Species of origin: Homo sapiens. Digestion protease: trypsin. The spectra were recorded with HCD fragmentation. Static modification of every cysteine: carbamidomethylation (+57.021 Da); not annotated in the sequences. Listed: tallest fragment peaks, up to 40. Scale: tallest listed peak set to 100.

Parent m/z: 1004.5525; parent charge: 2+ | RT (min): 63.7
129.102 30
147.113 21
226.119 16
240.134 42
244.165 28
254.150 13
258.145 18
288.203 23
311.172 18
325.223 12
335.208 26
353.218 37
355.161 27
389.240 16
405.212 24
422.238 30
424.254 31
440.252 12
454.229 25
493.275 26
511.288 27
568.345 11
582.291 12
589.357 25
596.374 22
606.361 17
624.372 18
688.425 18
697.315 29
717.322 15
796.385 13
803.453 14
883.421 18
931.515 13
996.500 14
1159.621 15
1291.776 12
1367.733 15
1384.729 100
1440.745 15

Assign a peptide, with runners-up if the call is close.
#1 [Gln->pyro-Glu]-QKIASLPQEVQDVSLLEK: almost certain

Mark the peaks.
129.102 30 y1-H2O
147.113 21 y1
226.119 16 internal PQ
240.134 42 b2
244.165 28 none
254.150 13 none
258.145 18 y2-H2O
288.203 23 none
311.172 18 none
325.223 12 a3
335.208 26 b3-H2O
353.218 37 b3
355.161 27 internal PQE
389.240 16 y3
405.212 24 none
422.238 30 none
424.254 31 b4
440.252 12 none
454.229 25 internal PQEV
493.275 26 b5-H2O
511.288 27 b5
568.345 11 none
582.291 12 internal PQEVQ
589.357 25 y5
596.374 22 a6
606.361 17 b6-H2O
624.372 18 b6
688.425 18 y6
697.315 29 internal PQEVQD
717.322 15 none
796.385 13 none
803.453 14 y7
883.421 18 none
931.515 13 y8
996.500 14 none
1159.621 15 y10
1291.776 12 none
1367.733 15 none
1384.729 100 y12
1440.745 15 none

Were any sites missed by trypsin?
The number of missed sites is 1: after K2.

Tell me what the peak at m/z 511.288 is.
m/z 511.288 corresponds to b5, i.e. the first 5 residues (QKIAS), charge 1+.

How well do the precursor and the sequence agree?
Taking 1004.5517 as the calculated m/z, the error equals +0.8 ppm.

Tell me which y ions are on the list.
y1, y3, y5, y6, y7, y8, y10 and y12.